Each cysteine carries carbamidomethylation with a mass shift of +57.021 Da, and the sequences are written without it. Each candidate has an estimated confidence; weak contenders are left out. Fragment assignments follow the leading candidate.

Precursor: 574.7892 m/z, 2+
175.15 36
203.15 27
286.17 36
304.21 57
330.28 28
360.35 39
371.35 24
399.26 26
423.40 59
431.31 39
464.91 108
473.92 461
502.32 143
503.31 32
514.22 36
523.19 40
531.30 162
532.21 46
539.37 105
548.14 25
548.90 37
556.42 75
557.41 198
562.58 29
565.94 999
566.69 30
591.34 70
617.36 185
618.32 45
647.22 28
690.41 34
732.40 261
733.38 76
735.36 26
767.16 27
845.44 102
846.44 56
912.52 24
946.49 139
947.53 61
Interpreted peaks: 360.35 is y3 | 431.31 is y4 | 502.32 is y5 | 617.36 is y6 | 732.40 is y7 | 845.44 is y8 | 423.40 is y8^2+ | 946.49 is y9 | 473.92 is y9^2+ | 539.37 is y10^2+ | 203.15 is b2 | 304.21 is b3 | 647.22 is b6 | 846.44 is b9 | 464.91 is y9-18^2+ | 399.26 is b4-18 | 514.22 is b5-18 | 690.41 is a7 | 565.94 is p-18^2+ | 503.31 is y5 isotope | 618.32 is y6 isotope | 733.38 is y7 isotope | 947.53 is y9 isotope
Suggested sequence: AMTLDDAAGKR
Estimated probability: 0.99
Elemental formula: C46H81N15O17S; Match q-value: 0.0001; Order not fixed by the main ion series: K10-R11

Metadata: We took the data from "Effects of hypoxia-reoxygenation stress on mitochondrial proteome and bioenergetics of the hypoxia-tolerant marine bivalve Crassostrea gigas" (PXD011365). This sample is of Magallana gigas origin. The study asks how hypoxia-reoxygenation stress changes mitochondrial function and the mitochondrial proteome and phosphoproteome of the hypoxia-tolerant Pacific oyster. Gill mitochondria from oysters exposed to normoxia (control), 24 h hypoxia, or hypoxia followed by 1 h reoxygenation were analysed. Total mitochondrial proteome (n=3 per condition) and phosphoprotein-enriched fractions (n=5 per condition) were measured. Conditions of this sample: material: gill mitochondria; extract: phosphoprotein-enriched mitochondrial proteins. Digested with trypsin. Fragment tolerance: 0.5 m/z.